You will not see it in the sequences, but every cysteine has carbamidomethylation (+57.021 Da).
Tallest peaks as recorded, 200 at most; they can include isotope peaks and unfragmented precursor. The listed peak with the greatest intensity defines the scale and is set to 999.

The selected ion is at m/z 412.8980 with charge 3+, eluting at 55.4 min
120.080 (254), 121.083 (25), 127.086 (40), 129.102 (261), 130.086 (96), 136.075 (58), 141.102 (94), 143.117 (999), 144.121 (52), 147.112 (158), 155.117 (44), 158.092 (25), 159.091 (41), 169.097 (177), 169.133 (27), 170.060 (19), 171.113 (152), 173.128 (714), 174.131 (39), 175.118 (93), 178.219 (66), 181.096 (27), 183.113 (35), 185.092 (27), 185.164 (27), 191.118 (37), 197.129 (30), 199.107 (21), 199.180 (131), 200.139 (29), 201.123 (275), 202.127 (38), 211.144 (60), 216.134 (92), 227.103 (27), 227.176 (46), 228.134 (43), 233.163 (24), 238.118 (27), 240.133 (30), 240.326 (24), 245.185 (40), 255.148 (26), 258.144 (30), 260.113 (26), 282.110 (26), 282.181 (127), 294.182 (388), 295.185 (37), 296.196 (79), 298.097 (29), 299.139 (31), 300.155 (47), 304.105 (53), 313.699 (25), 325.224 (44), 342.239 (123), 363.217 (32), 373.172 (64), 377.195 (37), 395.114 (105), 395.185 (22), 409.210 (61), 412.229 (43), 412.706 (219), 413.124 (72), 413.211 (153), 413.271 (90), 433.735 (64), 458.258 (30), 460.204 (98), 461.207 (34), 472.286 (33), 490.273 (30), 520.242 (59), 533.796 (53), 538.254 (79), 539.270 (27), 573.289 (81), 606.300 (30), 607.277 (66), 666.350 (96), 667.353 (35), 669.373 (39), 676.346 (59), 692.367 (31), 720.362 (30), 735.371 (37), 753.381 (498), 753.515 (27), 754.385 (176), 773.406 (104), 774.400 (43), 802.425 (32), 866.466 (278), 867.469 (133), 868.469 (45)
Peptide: GLSLISKEDFK (0.99)
Precursor error: -3.2 ppm | Backbone bonds with an ion: 9 of 10 | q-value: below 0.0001 | Species: Homo sapiens
Marked peaks: immonium F 120.080, immonium F isotope 121.083, y1-H2O+ 129.102, y1-NH3+ 130.086, a2+ 143.117, a2+ isotope 144.121, y1+ 147.112, b2+ 171.113, internal LS-CO 173.128, internal LS-CO isotope 174.131, internal LS-H2O 183.113, internal LI-CO 199.180, internal LS 201.123, internal LS isotope 202.127, internal SK 216.134, internal LI 227.176, b3-H2O+ 240.133, b3+ 258.144, y2+ 294.182, y2+ isotope 295.185, internal KED 373.172, y6++ 377.195, y3+ 409.210, y7++ 433.735, internal SKED 460.204, internal SKED isotope 461.207, y8++ 490.273, y4-H2O+ 520.242, y9++ 533.796, y4+ 538.254, y5+ 666.350, y5+ isotope 667.353, y6-H2O+ 735.371, y6+ 753.381, y6+ isotope 754.385, y7+ 866.466, y7+ isotope 867.469, y7+ 2nd isotope 868.469

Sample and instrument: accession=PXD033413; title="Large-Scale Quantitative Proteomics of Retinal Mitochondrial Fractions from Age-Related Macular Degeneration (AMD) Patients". The sample originates from Homo sapiens. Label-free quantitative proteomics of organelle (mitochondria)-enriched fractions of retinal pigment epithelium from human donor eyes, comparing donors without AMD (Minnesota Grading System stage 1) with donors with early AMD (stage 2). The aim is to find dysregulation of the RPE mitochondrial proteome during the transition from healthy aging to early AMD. Conditions of this sample: material: retinal pigment epithelium, organelle-enriched fraction; clinical group: early AMD (Minnesota Grading System stage 2). The proteins underwent trypsin digestion. Spectrometer: Orbitrap Fusion Lumos.